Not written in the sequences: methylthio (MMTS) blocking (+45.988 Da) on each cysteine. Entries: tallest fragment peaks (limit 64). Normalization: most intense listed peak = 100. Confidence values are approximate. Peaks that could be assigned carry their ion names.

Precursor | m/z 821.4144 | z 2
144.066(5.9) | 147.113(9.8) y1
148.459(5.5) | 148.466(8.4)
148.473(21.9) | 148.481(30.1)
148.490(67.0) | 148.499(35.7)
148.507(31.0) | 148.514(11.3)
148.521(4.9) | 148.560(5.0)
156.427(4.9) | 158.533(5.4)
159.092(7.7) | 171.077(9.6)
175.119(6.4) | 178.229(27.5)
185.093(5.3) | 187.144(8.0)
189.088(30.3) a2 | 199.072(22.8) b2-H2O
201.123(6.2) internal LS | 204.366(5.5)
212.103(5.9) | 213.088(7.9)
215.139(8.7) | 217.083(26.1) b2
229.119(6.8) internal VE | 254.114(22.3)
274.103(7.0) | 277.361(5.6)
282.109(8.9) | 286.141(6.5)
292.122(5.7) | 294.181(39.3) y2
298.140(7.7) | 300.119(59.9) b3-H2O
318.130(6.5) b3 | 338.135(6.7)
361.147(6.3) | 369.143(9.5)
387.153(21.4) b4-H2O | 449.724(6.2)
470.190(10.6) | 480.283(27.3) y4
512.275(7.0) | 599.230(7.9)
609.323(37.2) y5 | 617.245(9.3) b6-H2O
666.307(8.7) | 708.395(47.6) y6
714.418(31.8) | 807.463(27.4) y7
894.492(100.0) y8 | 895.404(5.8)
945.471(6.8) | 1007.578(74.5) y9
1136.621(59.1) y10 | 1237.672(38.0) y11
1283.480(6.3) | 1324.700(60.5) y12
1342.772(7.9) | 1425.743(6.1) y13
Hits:
1) DTTSTELSVVESVFK 99%
Mods: none
Elemental formula: C71H116N16O28
Precursor mass error: -0.2 ppm
Bonds covered: 12 of 14
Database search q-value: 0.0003
Organism: Mus musculus
Precursor neutral mass: 1640.814 Da
Specificity: one end was not made by the enzyme

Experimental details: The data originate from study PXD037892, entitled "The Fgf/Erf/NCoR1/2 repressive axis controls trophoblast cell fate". Species of origin: Mus musculus. Sample details: strain: TSGFP trophoblast stem cell line; material: trophoblast stem cells; genotype: Tbl1x-3xFlag overexpression; treatment: PD0325901; dose: 3 µM; extract: anti-FLAG co-immunoprecipitation of nuclear extract, on-bead digest; method: Orbitrap Fusion Lumos. Digestion was done with trypsin. The spectra were recorded with HCD fragmentation.